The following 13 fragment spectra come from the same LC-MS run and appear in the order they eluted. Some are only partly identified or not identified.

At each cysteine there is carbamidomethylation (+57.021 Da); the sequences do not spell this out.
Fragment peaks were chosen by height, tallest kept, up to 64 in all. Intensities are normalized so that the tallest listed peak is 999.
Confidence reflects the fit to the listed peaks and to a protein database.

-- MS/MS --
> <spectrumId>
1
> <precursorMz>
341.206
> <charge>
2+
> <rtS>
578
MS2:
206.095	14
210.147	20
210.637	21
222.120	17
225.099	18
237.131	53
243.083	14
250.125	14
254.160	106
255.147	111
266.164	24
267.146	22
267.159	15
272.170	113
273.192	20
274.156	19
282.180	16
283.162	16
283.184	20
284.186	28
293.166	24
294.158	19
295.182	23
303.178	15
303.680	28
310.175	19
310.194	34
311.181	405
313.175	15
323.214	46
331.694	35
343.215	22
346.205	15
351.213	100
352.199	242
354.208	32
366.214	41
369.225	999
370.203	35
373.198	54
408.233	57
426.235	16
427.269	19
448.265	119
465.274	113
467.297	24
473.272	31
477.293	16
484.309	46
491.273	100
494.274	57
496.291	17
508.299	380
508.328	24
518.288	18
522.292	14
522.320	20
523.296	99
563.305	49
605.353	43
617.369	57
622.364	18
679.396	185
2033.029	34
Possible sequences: unknown

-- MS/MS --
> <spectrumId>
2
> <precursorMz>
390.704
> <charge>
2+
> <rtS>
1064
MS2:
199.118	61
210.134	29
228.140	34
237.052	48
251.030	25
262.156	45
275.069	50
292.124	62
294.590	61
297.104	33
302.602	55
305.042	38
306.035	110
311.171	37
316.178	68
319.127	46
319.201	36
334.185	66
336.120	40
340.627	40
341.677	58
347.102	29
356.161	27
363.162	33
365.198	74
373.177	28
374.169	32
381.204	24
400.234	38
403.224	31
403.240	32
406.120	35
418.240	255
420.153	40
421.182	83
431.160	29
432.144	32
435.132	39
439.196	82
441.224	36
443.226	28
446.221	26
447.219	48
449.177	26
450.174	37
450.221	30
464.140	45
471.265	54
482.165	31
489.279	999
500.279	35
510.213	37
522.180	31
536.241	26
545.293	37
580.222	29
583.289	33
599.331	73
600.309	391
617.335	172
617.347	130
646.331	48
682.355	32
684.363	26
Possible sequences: unidentified

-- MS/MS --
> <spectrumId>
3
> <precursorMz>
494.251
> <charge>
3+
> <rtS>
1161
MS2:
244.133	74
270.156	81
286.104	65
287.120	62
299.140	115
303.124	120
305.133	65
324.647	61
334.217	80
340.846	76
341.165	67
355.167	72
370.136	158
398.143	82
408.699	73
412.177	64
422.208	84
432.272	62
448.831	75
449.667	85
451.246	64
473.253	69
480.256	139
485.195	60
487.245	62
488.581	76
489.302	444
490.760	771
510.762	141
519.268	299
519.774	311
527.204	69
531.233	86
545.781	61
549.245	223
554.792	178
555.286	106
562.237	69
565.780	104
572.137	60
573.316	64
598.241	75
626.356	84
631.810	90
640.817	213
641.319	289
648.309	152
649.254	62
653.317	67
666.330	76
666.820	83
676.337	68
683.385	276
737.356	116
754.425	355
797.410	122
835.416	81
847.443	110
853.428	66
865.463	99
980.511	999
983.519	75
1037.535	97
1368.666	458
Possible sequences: no confident match

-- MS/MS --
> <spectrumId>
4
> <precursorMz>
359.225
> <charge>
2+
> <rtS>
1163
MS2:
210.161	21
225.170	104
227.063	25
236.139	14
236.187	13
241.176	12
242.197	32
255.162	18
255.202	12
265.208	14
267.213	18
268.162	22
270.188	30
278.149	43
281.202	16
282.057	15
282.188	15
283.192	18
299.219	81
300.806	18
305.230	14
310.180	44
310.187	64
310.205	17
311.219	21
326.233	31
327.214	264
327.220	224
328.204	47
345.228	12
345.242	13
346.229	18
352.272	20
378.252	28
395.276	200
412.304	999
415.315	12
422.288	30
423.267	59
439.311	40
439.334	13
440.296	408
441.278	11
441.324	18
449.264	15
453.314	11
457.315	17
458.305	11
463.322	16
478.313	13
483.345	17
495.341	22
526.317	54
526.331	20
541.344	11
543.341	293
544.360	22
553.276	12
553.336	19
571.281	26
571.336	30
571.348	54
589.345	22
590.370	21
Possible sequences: not identified

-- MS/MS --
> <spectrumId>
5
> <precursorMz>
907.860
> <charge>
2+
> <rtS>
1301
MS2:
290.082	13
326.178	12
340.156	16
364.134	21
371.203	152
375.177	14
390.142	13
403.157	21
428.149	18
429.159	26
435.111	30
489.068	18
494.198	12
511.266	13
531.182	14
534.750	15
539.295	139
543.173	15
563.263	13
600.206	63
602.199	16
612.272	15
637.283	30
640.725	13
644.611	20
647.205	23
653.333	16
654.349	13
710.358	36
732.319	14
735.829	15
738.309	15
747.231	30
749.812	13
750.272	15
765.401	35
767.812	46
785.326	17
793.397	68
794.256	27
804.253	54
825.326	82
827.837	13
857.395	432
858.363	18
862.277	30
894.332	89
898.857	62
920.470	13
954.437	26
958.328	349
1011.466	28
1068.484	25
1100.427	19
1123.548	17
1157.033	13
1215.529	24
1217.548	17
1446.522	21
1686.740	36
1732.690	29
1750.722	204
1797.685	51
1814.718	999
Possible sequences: unknown

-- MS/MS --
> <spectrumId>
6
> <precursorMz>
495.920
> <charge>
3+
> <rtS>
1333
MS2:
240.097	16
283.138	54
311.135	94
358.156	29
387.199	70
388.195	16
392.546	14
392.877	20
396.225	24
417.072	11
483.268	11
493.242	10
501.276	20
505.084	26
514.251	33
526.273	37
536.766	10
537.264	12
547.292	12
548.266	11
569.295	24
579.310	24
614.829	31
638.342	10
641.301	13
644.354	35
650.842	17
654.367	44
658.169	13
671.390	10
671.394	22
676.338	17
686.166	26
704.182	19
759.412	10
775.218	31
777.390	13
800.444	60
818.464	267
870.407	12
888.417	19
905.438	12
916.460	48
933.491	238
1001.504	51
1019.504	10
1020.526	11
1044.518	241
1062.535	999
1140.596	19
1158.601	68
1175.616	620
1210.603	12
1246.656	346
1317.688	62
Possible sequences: no confident match

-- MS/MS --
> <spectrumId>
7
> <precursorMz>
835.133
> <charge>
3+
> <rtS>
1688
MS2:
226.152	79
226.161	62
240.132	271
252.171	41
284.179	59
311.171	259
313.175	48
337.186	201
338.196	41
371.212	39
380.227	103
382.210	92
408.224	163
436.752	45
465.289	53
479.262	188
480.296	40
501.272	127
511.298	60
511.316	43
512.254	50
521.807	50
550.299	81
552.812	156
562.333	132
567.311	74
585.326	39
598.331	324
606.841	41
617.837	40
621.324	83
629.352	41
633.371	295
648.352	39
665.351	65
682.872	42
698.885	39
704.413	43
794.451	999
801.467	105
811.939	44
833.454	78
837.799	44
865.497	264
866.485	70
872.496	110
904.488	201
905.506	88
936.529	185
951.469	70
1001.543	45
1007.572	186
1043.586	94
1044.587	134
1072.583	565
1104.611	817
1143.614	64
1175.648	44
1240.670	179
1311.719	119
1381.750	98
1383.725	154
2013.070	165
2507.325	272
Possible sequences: unknown

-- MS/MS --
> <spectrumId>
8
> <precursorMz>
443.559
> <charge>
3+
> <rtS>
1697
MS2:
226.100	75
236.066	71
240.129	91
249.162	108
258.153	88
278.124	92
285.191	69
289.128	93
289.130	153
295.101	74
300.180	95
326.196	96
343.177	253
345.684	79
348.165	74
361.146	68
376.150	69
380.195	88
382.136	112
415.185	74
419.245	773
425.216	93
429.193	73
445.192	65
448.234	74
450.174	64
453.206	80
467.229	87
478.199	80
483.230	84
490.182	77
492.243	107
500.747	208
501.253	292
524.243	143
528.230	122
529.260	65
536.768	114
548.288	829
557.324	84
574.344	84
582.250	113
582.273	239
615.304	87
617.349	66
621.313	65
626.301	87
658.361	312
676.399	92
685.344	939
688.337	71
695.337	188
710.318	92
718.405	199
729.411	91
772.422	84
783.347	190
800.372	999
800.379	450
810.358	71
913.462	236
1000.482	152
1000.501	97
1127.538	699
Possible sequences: no reliable match

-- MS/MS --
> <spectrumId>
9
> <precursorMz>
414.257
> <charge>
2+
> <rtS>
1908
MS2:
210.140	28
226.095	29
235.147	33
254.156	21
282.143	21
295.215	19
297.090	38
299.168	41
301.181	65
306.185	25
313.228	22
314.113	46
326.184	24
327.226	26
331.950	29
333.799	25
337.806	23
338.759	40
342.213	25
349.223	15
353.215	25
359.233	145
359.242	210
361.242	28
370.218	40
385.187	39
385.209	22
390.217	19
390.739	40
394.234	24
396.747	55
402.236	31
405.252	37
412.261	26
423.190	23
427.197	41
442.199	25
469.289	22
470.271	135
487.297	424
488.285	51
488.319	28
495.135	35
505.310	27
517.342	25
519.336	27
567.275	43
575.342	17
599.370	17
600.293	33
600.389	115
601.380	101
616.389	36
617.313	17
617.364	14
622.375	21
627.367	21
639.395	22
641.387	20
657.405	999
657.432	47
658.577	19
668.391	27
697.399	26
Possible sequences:
* GLGLQIAR (prob. 0.85)
Molecular formula: C36H66N12O10
Interpreted peaks:
- y3, 359.242
- y4, 487.297
- y5, 600.389
- y6, 657.405
- y3-NH3, 342.213
- y4-H2O, 469.289
- y4-NH3, 470.271
- p-H2O++, 405.252

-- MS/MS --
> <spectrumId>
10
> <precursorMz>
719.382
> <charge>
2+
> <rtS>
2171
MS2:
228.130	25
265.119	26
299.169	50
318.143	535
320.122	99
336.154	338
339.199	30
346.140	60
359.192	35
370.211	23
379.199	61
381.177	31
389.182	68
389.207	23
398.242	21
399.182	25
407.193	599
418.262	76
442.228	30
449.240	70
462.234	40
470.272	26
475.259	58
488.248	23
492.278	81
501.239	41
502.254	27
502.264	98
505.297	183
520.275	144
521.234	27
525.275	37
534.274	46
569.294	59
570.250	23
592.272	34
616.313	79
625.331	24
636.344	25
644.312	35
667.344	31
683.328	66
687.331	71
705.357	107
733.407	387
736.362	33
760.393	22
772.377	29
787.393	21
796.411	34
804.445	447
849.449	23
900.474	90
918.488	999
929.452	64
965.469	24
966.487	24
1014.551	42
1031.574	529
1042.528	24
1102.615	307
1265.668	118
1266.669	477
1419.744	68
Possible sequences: unidentified

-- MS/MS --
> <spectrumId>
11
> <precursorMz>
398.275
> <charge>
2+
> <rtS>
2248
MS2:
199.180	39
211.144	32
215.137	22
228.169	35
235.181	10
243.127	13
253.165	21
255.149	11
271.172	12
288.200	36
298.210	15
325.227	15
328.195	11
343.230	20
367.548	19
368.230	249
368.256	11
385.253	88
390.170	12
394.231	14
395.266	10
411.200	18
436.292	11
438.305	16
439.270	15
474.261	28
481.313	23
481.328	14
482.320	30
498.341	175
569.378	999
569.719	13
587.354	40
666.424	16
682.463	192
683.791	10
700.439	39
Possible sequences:
* IIALPLR (prob. 0.90)
Molecular formula: C38H70N10O8
Interpreted peaks:
- y2, 288.200
- y3, 385.253
- y4, 498.341
- y5, 569.378
- y6, 682.463
- b3, 298.210
- y2-NH3, 271.172
- y3-NH3, 368.230
- y4-NH3, 481.313
- a2, 199.180
- int. LP, 211.144
- int. IALP, 395.266

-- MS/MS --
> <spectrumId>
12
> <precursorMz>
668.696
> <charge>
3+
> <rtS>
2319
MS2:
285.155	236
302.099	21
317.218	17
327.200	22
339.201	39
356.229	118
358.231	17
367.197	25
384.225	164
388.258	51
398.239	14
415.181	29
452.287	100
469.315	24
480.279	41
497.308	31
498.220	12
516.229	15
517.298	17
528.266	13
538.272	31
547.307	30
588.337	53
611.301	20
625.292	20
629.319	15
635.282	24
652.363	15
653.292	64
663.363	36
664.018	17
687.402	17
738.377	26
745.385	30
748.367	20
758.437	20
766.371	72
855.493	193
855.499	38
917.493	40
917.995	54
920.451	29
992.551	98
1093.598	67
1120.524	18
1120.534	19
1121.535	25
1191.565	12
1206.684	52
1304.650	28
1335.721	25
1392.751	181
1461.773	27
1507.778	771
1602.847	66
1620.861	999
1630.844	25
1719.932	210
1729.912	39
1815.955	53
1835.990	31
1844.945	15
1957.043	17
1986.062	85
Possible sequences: unassigned
A peptide near this m/z would explain some peaks: GLNVLNGELTHPAVAEALGK (3+, m/z 668.37): b3 285.155, y3 317.218, b4 384.225, y4 388.258, b5 497.308, y5 517.298, y6 588.337, y7 687.402, y8 758.437, y9 855.493, y10 992.551, y11 1093.598, y12 1206.684, y13 1335.721, y14 1392.751

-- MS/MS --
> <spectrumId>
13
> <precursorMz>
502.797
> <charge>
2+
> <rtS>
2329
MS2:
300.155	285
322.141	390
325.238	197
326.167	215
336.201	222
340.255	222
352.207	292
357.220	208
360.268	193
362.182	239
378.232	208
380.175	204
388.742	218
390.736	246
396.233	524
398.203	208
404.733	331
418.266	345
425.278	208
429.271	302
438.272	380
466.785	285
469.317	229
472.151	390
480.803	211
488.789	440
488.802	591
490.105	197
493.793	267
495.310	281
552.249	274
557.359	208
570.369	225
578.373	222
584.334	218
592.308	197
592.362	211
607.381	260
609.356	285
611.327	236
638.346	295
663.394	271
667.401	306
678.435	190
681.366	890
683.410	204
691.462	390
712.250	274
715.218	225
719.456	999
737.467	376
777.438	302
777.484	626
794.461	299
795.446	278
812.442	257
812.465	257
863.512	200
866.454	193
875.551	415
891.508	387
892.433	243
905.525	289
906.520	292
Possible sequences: unassigned

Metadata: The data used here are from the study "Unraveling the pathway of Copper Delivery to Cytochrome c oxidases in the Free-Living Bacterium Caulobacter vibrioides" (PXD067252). The specimen is from Caulobacter vibrioides NA1000. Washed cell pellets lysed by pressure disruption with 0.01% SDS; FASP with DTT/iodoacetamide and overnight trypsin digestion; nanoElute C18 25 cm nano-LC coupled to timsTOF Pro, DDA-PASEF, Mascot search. Recorded for this sample: strain: NA1000; material: whole cells. Enzyme: trypsin. Analysis was carried out on timsTOF Pro.